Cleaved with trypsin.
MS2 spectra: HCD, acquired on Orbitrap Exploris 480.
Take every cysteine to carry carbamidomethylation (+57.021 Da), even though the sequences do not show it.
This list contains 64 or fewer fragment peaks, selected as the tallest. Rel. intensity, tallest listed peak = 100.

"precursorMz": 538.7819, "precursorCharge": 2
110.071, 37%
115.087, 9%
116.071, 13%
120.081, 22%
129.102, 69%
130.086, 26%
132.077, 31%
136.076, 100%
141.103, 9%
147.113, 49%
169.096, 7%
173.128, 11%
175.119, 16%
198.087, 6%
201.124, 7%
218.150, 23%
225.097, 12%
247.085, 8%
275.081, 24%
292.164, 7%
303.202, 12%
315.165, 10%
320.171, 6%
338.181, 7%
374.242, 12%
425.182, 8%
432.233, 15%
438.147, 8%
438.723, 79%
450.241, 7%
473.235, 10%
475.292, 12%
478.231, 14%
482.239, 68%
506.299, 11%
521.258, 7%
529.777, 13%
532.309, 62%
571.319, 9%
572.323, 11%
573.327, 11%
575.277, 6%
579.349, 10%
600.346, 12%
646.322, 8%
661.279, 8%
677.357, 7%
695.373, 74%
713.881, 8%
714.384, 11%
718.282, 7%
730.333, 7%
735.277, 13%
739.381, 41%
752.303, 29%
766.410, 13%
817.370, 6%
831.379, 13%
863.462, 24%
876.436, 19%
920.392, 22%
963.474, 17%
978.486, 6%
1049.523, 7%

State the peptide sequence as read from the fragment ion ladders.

For precursor m/z 538.7819 and charge 2+: neutral mass 1075.549 Da.

y series (read from the C-terminus; start 19.018, water plus a proton):
y1 147.113: +128.095 = K
y? 303.202: +156.089 = a gap (could be R, or G + V, in either order)
y? 579.349: +276.147 = a gap (could be L/I + Y, in either order)
y? 739.381: +160.032 = C(+57.02)
y? 876.436: +137.055 = H
y? 963.474: +87.038 = S
MH+ minus the last y ion: 113.08 = L/I

Start at 1.007 (a proton) and follow the b series from the N-terminus:
b2 201.124: +200.117 = a gap (could be L/I + S, or T + V, in either order)
b3 338.181: +137.057 = H
b5 661.279: +323.098 = a gap (could be C(+57.02) + Y, in either order)
b7 831.379: +170.100 = a gap (could be A + V, or G + L/I, in either order)
MH+ - H2O - last b ion: 227.17 = a gap (could be K + V, in either order)

Between the cleavages of b 661.279 and y 579.349, by the precursor mass: 163.06 = Y
Between the cleavages of b 661.279 and y 303.202, by the precursor mass: 113.08 = L/I
Between the cleavages of b 831.379 and y 303.202, by the precursor mass: 57.02 = G
Between the cleavages of b 831.379 and y 147.113, by the precursor mass: 99.07 = V

matched_peptide = ISHCYIGVK; calculated_mass = 1075.548 Da. The steps do not tell L from I, so the letters chosen there are not shown by the ladders.

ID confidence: high, 99%
Peak labels: {"147.113": "y1+", "303.202": "y3+", "579.349": "y5+", "739.381": "y6+", "876.436": "y7+", "438.723": "y7++", "963.474": "y8+", "482.239": "y8++", "201.124": "b2+", "338.181": "b3+", "661.279": "b5+", "831.379": "b7+", "129.102": "y1-H2O+", "130.086": "y1-NH3+", "473.235": "y8-H2O++", "320.171": "b3-H2O+", "173.128": "a2+", "529.777": "p-H2O++", "225.097": "SH internal", "110.071": "Imm-H", "136.076": "Imm-Y"}
Probable co-eluting peptide: NCYKADPAYGTGVAK, 3+, precursor 538.92. Ions: y2+ 218.150, b2+ 275.081, y4+ 374.242, b3+ 438.147, y6+ 532.309, y7+ 695.373, b6+ 752.303, y8+ 766.410, y9+ 863.462, b8+ 920.392, y10+ 978.486, y11+ 1049.523